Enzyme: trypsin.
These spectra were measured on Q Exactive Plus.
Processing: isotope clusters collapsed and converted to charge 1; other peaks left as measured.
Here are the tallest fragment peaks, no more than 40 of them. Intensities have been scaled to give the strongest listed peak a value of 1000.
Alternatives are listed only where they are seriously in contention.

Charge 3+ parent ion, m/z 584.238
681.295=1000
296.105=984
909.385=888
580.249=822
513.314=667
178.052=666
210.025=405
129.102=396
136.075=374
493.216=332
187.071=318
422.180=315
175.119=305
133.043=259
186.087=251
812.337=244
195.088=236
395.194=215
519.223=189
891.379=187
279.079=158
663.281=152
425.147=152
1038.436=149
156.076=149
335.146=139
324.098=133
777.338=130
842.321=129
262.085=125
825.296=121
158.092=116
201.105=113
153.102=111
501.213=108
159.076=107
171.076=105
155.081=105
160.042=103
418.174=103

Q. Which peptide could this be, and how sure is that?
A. C[Carbamidomethyl]YTC[Carbamidomethyl]KEPMTSASC[Carbamidomethyl]R - 99%

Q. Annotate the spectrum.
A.
m/z 133.043: a1
m/z 136.075: imm Y
m/z 158.092: y1-NH3
m/z 159.076: internal SA
m/z 175.119: y1
m/z 262.085: internal TC[Carbamidomethyl]
m/z 296.105: a2
m/z 324.098: b2
m/z 335.146: y2
m/z 418.174: internal C[Carbamidomethyl]KE
m/z 422.180: y3
m/z 425.147: b3
m/z 493.216: y4
m/z 519.223: internal TC[Carbamidomethyl]KE
m/z 580.249: y5
m/z 663.281: y6-H2O
m/z 681.295: y6
m/z 812.337: y7
m/z 825.296: b6-NH3
m/z 842.321: b6
m/z 891.379: y8-H2O
m/z 909.385: y8
m/z 1038.436: y9